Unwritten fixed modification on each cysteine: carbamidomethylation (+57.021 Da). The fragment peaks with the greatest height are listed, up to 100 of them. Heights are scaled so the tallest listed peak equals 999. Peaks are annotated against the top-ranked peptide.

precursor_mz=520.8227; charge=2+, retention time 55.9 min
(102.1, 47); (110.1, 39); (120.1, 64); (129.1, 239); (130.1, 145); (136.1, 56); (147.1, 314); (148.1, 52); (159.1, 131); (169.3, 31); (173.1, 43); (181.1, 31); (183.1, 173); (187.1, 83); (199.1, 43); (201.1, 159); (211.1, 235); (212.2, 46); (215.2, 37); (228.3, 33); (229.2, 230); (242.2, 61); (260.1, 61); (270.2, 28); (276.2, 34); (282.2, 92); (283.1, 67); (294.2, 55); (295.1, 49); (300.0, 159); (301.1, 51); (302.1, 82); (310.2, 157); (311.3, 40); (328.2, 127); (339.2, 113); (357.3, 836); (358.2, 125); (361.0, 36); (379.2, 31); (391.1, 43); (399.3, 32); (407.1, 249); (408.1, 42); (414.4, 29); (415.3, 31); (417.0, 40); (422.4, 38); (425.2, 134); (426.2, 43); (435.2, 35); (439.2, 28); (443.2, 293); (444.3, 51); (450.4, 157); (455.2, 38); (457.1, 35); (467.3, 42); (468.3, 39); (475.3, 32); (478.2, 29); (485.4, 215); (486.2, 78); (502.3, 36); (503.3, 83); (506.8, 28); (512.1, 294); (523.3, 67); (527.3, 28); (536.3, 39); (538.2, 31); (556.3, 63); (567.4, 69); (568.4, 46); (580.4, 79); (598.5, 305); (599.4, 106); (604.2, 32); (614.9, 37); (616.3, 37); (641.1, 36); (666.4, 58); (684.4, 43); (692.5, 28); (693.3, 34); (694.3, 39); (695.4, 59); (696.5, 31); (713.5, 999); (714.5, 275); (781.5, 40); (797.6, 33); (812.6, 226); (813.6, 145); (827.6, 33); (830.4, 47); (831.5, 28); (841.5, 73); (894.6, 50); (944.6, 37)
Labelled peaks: y1 +K 147.1; y3 +PL 357.3; y4 +K 485.4; y5 +L 598.5; y5++ 300.0; y6 +D 713.5; y7 +V 812.6; y7++ 407.1; y8++ +S 450.4; b2 +(+27.99)-LS 229.2; b3 +V 328.2; b4 +D 443.2; b5 +L 556.3; b6 +K 684.4; b7 +P 781.5; b8 +L 894.6; y1-H2O 129.1; y2-H2O 242.2; y3-H2O 339.2; y6-H2O 695.4; b2-H2O 211.1; b3-H2O 310.2; b4-H2O 425.2; b6-H2O 666.4; a2 201.1; precursor-H2O++ 512.1; y3 iso1 358.2; b4-H2O iso1 426.2; b4 iso1 444.3; y4 iso1 486.2; y5 iso1 599.4; y6 iso1 714.5; y7 iso1 813.6
Matches:
  (+27.99)-LSVDLKPLK: fairly confident, 85%
  other: doubtful, 15%
Modified residues: formylation on the N-terminus
Elemental formula: C48H85N11O14
Precursor error: +3.0 ppm
Intensity explained: 67%
Bonds covered: 8 of 8
Precursor neutral mass: 1039.631 Da

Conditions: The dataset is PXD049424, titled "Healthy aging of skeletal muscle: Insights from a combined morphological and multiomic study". Sample organism: Homo sapiens. Label-free proteomic profiling of healthy human skeletal muscle biopsies from two groups, to describe molecular differences in muscle under physiological conditions. The proteomes of the two groups were compared as part of a combined morphological, transcriptomic and proteomic study. Sample conditions: material: skeletal muscle biopsy; clinical group: healthy (no neuromuscular disorder); extract: whole tissue protein lysate, tryptic digest. The protein sample was treated with trypsin for digestion. How were the spectra acquired? On Orbitrap Fusion Lumos, using HCD. Fragments were measured at unit resolution, so match them within 0.5 m/z.